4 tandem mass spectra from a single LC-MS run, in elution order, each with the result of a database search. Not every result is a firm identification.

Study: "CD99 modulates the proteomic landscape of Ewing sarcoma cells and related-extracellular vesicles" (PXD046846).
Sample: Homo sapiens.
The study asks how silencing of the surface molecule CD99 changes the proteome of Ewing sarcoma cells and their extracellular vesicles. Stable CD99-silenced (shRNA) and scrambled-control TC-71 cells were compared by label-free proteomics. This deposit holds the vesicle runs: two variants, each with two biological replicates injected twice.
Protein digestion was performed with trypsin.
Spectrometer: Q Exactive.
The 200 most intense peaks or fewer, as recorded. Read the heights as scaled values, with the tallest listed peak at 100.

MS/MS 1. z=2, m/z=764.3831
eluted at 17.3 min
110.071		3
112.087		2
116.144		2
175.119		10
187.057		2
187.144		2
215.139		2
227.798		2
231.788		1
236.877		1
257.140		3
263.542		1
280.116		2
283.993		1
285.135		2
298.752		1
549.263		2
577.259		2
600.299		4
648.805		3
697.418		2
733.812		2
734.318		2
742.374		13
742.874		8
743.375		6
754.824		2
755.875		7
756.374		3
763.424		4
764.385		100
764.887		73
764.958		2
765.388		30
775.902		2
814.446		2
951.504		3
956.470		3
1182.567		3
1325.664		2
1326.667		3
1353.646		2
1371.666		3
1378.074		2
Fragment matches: {"175.119": "y1", "814.446": "y8", "951.504": "y9", "600.299": "y11++", "215.139": "b2", "577.259": "b5", "1353.646": "b13", "1182.567": "y11-NH3", "648.805": "y12-NH3++", "187.144": "a2", "549.263": "a5", "1325.664": "a13", "755.875": "precursor-NH3++", "764.385": "precursor++", "110.071": "imm. H", "112.087": "imm. R-NH3", "756.374": "precursor-NH3++ 13C", "764.887": "precursor++ 13C", "765.388": "precursor++ 13C2", "1326.667": "a13 13C"}
Putative peptide: TLNPEHLGQGGVQR with a sodium ion in place of a proton (+21.982 Da); the site is not settled - 40%

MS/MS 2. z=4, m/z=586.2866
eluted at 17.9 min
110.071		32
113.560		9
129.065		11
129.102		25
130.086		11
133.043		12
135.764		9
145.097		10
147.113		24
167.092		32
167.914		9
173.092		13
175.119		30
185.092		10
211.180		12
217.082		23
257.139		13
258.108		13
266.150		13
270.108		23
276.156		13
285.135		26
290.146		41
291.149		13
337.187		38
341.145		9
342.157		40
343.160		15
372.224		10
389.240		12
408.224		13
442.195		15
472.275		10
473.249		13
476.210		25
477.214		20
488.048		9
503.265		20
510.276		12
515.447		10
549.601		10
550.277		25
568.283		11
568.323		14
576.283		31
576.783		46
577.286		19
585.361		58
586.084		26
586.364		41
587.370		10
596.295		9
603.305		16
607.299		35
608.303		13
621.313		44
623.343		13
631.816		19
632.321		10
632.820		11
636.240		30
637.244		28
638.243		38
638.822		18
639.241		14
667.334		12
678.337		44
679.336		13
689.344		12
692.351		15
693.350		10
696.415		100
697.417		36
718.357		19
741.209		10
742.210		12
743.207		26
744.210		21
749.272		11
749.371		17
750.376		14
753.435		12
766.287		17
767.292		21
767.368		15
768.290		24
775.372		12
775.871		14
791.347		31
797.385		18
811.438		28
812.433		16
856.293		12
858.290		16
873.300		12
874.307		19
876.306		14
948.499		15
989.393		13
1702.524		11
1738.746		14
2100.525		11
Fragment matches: {"147.113": "y1", "372.224": "y4", "696.415": "y7", "811.438": "y8", "948.499": "y9", "510.276": "y10++", "596.295": "y11++", "631.816": "y12++", "667.334": "y13++", "775.372": "y15++", "285.135": "b2", "550.277": "b5", "621.313": "b6", "692.351": "b7", "576.283": "b12++", "129.102": "y1-H2O", "130.086": "y1-NH3", "603.305": "b6-H2O", "257.139": "a2", "266.150": "int PPA", "337.187": "int PPAA", "408.224": "int PPAAA", "110.071": "imm. H", "632.321": "y12++ 13C", "632.820": "y12++ 13C2", "693.350": "b7 13C", "697.417": "y7 13C", "775.871": "y15++ 13C"}
Putative peptide: HFPPAAATDTAAD[Carbamidomethyl]AHDPARPGAK - 40% / H[Carbamidomethyl]FPPAAATDTAADAHDPARPGAK - 15% / HFPPAAATDTAADAH[Carbamidomethyl]DPARPGAK - 10% / [Carbamidomethyl]-HFPPAAATDTAADAHDPARPGAK - 5%
Too few site-determining ions to place the modification firmly.

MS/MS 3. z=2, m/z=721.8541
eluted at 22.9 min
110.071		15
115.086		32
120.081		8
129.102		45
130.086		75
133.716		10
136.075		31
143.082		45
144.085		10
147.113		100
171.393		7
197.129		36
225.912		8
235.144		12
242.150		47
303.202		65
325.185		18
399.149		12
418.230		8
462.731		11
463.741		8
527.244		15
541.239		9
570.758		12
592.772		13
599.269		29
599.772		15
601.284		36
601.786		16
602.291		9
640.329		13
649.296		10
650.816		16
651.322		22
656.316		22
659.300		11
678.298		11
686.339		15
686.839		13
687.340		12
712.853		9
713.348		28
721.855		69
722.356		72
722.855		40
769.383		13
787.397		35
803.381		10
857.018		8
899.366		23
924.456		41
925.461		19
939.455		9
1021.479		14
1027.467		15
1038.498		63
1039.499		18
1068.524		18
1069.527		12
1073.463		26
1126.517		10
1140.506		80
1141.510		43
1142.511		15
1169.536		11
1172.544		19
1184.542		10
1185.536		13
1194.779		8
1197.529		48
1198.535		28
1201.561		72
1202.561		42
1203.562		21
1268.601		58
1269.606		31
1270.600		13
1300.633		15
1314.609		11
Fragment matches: {"147.113": "y1", "303.202": "y3", "527.244": "y5", "640.329": "y6", "787.397": "y7", "924.456": "y8", "462.731": "y8++", "1038.498": "y9", "1201.561": "y10", "601.284": "y10++", "1300.633": "y11", "650.816": "y11++", "686.339": "y12++", "143.082": "b2", "242.150": "b3", "656.316": "b6", "803.381": "b7", "1140.506": "b10", "570.758": "b10++", "1197.529": "b11", "599.269": "b11++", "129.102": "y1-H2O", "130.086": "y1-NH3", "769.383": "y7-H2O", "1021.479": "y9-NH3", "1184.542": "y10-NH3", "592.772": "y10-NH3++", "115.086": "a2", "1169.536": "a11", "712.853": "precursor-H2O++", "713.348": "precursor-NH3++", "721.855": "precursor++", "110.071": "imm. H", "120.081": "imm. F", "136.075": "imm. Y", "144.085": "b2 13C", "599.772": "b11++ 13C", "601.786": "y10++ 13C", "602.291": "y10++ 13C2", "651.322": "y11++ 13C", "686.839": "y12++ 13C", "687.340": "y12++ 13C2", "722.356": "precursor++ 13C", "722.855": "precursor++ 13C2", "925.461": "y8 13C", "1039.499": "y9 13C", "1141.510": "b10 13C", "1142.511": "b10 13C2", "1185.536": "y10-NH3 13C", "1198.535": "b11 13C", "1202.561": "y10 13C", "1203.562": "y10 13C2"}
Putative peptide: AAVYNHFISDGVK with a sodium ion in place of a proton (+21.982 Da) (unlocalised) - 90%

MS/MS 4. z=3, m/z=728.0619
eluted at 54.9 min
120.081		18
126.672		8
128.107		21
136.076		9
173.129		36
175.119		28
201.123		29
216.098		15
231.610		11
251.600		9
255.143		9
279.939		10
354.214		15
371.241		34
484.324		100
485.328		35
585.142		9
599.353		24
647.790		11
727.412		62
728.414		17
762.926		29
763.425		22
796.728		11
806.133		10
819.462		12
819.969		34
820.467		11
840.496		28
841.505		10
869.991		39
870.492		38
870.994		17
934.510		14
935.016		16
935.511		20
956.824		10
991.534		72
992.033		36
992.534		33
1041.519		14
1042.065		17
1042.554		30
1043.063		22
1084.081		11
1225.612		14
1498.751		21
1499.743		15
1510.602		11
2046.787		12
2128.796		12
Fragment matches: -
Putative peptide: not identified